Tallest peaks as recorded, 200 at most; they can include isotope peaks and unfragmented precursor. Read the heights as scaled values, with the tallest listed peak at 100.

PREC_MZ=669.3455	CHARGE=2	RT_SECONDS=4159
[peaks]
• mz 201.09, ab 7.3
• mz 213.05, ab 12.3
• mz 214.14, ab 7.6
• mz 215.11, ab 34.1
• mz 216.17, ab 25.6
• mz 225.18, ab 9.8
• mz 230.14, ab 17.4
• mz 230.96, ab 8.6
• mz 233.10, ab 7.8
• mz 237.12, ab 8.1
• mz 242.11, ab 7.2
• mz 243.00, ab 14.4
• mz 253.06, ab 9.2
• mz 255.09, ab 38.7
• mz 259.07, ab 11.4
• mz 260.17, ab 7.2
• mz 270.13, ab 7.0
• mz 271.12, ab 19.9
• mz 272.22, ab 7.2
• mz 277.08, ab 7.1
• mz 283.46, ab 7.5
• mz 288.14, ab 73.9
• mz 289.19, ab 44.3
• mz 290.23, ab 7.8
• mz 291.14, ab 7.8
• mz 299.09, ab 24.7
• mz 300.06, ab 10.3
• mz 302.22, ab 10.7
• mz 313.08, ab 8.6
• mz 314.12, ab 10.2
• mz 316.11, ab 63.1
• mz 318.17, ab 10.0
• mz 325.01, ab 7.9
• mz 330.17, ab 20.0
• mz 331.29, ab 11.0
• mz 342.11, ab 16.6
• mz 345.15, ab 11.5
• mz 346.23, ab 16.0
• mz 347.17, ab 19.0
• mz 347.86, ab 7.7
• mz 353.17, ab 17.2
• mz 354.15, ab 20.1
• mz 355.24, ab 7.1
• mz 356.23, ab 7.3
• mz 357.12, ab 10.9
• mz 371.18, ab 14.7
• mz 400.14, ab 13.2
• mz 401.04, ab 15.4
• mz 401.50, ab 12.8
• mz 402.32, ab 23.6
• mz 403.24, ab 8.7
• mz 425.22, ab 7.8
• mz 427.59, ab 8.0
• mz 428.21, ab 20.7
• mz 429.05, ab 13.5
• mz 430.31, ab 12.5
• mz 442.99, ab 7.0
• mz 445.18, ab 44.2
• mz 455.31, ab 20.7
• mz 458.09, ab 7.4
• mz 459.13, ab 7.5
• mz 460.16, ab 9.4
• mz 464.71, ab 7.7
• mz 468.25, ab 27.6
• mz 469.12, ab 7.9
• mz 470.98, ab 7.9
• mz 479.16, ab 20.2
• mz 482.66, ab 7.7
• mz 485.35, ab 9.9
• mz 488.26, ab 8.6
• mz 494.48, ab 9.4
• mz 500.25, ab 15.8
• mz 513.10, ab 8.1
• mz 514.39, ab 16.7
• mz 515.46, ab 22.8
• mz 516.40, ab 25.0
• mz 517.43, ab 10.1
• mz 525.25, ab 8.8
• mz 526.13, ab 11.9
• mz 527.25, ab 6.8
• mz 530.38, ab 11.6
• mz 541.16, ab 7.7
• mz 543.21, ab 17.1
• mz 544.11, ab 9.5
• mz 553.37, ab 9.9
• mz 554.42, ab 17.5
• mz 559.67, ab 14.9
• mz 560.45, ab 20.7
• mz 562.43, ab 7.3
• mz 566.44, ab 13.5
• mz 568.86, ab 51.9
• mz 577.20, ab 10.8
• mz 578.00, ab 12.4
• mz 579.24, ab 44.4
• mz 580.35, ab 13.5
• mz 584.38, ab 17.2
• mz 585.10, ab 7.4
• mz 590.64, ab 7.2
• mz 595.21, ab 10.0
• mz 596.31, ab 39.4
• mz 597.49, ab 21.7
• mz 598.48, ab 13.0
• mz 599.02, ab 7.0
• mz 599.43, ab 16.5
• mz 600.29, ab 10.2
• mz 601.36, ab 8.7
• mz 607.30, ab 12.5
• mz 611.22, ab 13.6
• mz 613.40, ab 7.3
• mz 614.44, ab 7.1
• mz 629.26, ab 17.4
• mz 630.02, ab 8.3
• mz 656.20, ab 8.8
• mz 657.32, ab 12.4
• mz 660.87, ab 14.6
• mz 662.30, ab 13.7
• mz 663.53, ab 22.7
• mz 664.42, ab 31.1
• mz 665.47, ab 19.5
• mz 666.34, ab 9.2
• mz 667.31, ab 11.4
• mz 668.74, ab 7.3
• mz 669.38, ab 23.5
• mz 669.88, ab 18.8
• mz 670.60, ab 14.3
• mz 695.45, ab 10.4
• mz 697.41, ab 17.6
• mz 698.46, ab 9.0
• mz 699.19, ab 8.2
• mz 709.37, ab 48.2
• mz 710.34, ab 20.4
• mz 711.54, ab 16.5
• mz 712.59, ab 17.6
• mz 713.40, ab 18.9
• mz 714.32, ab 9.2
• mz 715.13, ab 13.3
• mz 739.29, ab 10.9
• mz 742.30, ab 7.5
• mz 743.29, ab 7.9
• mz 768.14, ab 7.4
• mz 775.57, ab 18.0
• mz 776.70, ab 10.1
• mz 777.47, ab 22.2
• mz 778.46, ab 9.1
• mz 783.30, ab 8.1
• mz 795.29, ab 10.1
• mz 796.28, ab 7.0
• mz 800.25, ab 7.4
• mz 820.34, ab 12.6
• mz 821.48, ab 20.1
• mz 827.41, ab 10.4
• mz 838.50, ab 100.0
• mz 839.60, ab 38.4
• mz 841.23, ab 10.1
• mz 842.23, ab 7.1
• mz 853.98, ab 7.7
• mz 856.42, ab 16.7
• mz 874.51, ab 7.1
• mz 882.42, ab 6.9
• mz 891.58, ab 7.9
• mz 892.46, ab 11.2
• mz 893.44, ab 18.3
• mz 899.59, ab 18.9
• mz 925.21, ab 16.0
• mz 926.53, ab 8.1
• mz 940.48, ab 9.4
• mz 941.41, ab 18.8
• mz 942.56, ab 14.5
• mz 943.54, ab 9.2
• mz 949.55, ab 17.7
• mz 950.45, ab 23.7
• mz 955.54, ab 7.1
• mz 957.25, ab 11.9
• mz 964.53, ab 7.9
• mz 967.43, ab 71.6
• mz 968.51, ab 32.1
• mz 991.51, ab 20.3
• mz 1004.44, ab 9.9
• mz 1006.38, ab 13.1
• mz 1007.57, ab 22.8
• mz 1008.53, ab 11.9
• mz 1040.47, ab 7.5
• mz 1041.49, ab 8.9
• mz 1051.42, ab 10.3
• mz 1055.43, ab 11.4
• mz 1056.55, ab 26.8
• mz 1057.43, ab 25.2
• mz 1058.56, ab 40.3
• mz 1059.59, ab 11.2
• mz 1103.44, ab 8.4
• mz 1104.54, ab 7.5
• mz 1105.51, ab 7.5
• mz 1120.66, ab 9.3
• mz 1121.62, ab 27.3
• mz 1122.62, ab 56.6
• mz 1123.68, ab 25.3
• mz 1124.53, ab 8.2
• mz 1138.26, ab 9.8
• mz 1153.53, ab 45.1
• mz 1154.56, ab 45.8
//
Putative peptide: AIWEELQNVVH [firm, 99%]
Monoisotopic mass: 1336.6776 Da
Error: -0.8 ppm
Intensity explained: 18%
Measured neutral mass: 1336.676 Da
Termini: one end was not made by the enzyme
What each peak is: 255.09 [y2]; 354.15 [y3]; 468.25 [y4]; 596.31 [y5]; 709.37 [y6]; 838.50 [y7]; 967.43 [y8]; 1153.53 [y9]; 371.18 [b3]; 500.25 [b4]; 629.26 [b5]; 742.30 [b6]; 237.12 [y2-H2O]; 353.17 [b3-H2O]; 611.22 [b5-H2O]; 469.12 [y4 isotope]; 710.34 [y6 isotope]; 839.60 [y7 isotope]; 968.51 [y8 isotope]

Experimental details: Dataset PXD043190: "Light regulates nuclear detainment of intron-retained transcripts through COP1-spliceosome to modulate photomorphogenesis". The biological source of the sample is Arabidopsis thaliana. Experimental condition: genotype: DCS6 overexpression (YFP tag); treatment: immunoprecipitation bait DCS6 (YFP tag). Protease used: trypsin. Fragment spectra were generated by HCD and measured on Orbitrap Fusion. MS2 resolution: low (0.5 m/z tolerance).